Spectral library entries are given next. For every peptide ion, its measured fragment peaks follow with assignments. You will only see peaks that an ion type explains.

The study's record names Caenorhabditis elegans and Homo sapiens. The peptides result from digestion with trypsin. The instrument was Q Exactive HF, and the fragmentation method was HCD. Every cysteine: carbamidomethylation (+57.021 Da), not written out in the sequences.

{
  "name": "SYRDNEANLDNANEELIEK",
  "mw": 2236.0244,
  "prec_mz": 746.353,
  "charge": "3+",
  "mz": [158.093, 173.093, 186.088, 200.139, 201.087, 216.098, 223.108, 228.134, 244.093, 258.145, 276.157, 343.161, 373.136, 383.161, 389.240, 486.222, 502.324, 532.241, 631.363, 636.275, 682.300, 760.411, 765.321, 808.357, 818.350, 836.356, 874.456, 922.409, 945.481, 950.398, 1059.525, 1157.534, 1174.555, 1178.502],
  "RelativeIntensity": [17, 17, 29, 20, 18, 14, 20, 17, 33, 38, 32, 13, 19, 18, 18, 26, 22, 13, 27, 26, 14, 14, 66, 12, 12, 68, 36, 15, 28, 100, 20, 14, 23, 22],
  "label": ["int(AN-CO)", "int(EA-CO)", "int(AN)", "int(NL-CO)", "int(EA)", "int(NE-CO)", "a2", "int(NL)", "int(NE)", "y2-H2O", "y2", "int(NLD)", "int(NEE)", "b6^2", "y3", "int(NEEL)", "y4", "b9^2", "y5", "b5", "b12^2", "y6", "b6", "a7", "b7-H2O", "b7", "y7", "a8", "y8", "b8", "y9", "y10-NH3", "y10", "b10"]
}
Confidence in the match: 0.99